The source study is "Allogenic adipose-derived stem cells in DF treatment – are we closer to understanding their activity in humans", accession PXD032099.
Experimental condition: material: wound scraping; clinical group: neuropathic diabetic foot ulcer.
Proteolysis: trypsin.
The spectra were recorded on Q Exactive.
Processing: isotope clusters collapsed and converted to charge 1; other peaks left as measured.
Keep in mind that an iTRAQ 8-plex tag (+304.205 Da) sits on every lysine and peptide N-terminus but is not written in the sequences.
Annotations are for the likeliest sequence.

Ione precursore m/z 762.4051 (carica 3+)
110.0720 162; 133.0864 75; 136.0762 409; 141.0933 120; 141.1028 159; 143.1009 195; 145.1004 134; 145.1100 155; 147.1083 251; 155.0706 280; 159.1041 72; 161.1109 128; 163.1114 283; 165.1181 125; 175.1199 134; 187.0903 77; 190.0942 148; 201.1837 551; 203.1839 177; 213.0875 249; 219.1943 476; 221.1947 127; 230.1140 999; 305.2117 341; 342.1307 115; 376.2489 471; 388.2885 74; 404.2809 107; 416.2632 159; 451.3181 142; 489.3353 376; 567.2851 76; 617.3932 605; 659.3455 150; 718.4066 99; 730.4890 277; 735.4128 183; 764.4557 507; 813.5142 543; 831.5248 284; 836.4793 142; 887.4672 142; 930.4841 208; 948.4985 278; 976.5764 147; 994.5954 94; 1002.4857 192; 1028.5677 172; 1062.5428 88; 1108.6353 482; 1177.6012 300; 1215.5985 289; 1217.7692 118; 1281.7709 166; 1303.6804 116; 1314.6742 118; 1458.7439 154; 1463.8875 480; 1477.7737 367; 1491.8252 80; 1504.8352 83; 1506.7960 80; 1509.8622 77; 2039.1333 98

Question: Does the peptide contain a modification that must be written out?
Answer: Nope.

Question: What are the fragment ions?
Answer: 136.0762 (imm. Y) | 213.0875 (y2-17) | 230.1140 (y2) | 305.2117 (whole tag) | 342.1307 (int PDE) | 376.2489 (b1) | 489.3353 (b2) | 617.3932 (b3) | 813.5142 (b5-18) | 831.5248 (b5) | 836.4793 (y5) | 948.4985 (y6-17) | 976.5764 (b6-18) | 994.5954 (b6) | 1028.5677 (b13^2) | 1062.5428 (y7-18) | 1108.6353 (b7) | 1177.6012 (y8) | 1303.6804 (b9-17)

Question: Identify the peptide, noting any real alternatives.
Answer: AIQLTYNPDESSKPN
Assignment confidence: 0.99

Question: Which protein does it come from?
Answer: Fibrinogen gamma chain (FGG, P02679), residues 89 to 103.

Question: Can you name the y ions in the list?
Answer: y2, y5 and y8.